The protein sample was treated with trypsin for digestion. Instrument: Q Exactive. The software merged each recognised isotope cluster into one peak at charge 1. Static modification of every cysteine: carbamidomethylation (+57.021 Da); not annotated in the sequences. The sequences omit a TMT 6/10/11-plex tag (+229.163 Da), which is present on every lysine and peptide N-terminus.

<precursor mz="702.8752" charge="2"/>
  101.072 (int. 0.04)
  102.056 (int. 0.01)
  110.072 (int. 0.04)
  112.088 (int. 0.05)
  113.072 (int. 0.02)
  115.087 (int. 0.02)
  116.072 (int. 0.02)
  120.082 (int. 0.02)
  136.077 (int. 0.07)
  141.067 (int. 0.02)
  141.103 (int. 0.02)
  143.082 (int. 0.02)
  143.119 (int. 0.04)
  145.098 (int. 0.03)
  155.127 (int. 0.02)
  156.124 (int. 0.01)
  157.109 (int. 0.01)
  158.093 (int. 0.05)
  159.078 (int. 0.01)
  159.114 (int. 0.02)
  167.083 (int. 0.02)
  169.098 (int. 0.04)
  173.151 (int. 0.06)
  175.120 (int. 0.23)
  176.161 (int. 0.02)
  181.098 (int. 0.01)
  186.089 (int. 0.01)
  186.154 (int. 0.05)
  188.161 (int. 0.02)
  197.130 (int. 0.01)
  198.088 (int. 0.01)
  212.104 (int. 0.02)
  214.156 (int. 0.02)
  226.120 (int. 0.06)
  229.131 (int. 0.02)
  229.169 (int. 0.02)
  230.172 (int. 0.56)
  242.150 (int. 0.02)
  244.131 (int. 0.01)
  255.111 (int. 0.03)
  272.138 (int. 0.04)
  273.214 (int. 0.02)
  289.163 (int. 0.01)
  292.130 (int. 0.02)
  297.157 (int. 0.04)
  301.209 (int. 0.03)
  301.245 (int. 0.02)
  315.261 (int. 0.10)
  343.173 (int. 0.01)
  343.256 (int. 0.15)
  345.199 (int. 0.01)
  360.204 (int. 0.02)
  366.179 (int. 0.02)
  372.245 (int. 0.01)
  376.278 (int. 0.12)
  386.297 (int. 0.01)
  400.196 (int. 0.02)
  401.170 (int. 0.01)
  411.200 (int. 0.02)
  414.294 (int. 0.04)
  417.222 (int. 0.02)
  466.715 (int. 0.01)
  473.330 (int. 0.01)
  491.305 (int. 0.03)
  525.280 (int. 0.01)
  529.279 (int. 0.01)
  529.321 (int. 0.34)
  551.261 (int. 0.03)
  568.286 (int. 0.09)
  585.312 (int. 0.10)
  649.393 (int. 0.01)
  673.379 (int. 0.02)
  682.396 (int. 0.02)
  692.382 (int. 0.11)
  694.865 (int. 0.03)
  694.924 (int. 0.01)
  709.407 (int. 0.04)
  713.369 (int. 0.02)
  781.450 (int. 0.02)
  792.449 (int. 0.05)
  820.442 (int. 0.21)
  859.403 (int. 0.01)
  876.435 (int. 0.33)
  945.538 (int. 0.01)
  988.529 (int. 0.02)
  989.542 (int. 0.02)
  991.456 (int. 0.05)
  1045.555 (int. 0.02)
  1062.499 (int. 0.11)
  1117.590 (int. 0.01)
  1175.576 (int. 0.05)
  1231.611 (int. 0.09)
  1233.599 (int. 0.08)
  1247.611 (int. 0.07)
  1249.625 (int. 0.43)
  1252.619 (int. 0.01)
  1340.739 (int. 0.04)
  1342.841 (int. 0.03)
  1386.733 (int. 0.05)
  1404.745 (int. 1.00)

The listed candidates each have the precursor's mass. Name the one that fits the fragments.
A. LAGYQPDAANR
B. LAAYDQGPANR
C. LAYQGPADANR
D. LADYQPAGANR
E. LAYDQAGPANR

Chosen: D (LADYQPAGANR). Matched b and y fragment ions: 8 for A, 8 for B, 8 for C, 16 for D and 12 for E.

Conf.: 99%
Identified fragments:
m/z 1404.75: parent
m/z 230.17: tag ion
m/z 529.32: b(3)
m/z 876.44: y(8)
m/z 175.12: y(1)
m/z 820.44: b(5)
m/z 343.26: b(1)
m/z 692.38: b(4)
m/z 1062.50: y(10)
m/z 315.26: a(1)
m/z 585.31: y(6)
m/z 568.29: y(6)-NH3
m/z 136.08: imm Y
m/z 226.12: int PAG
m/z 991.46: y(9)
m/z 792.45: a(5)
m/z 158.09: y(1)-NH3
m/z 112.09: imm R-NH3
m/z 414.29: b(2)
m/z 297.16: int QPA
m/z 272.14: y(2)-NH3
m/z 101.07: imm Q
m/z 411.20: int PAGAN
m/z 417.22: y(4)
m/z 713.37: y(7)
m/z 400.20: y(4)-NH3
m/z 360.20: y(3)
m/z 1045.56: b(8)
m/z 988.53: b(7)
m/z 289.16: y(2)
m/z 157.11: y(1)-H2O
m/z 386.30: a(2)
m/z 343.17: y(3)-NH3
m/z 859.40: y(8)-NH3